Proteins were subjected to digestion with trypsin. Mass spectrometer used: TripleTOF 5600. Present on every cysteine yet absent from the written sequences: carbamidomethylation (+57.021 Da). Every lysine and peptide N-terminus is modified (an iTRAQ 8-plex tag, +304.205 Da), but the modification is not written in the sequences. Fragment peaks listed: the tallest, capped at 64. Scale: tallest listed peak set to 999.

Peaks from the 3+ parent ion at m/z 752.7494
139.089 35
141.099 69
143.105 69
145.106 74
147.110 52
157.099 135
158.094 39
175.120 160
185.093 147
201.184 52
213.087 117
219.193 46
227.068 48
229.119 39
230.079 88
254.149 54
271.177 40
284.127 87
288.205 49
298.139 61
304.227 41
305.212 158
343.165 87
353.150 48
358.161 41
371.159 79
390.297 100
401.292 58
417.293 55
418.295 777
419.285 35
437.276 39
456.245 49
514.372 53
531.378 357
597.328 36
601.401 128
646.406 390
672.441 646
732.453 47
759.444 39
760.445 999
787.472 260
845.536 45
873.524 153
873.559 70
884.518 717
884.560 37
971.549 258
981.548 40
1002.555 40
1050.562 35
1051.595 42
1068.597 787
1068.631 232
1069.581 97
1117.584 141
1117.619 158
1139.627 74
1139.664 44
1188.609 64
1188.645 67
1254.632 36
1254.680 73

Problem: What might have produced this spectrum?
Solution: IIDNIEDAPSPDASLLLR [0.99]

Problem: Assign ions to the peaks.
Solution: 175.120 y1, 288.205 y2, 401.292 y3, 514.372 y4, 601.401 y5, 672.441 y6, 787.472 y7, 884.518 y8, 971.549 y9, 1068.597 y10, 1139.627 y11, 1254.680 y12, 418.295 b1, 531.378 b2, 646.406 b3, 760.445 b4, 873.524 b5, 1117.619 b7, 1188.645 b8, 158.094 y1-NH3, 271.177 y2-NH3, 1051.595 y10-NH3, 390.297 a1, 732.453 a4, 845.536 a5, 185.093 int PS, 213.087 int PD, 229.119 int ID, 230.079 int DN, 358.161 int IED, 456.245 int IDNI, 305.212 whole tag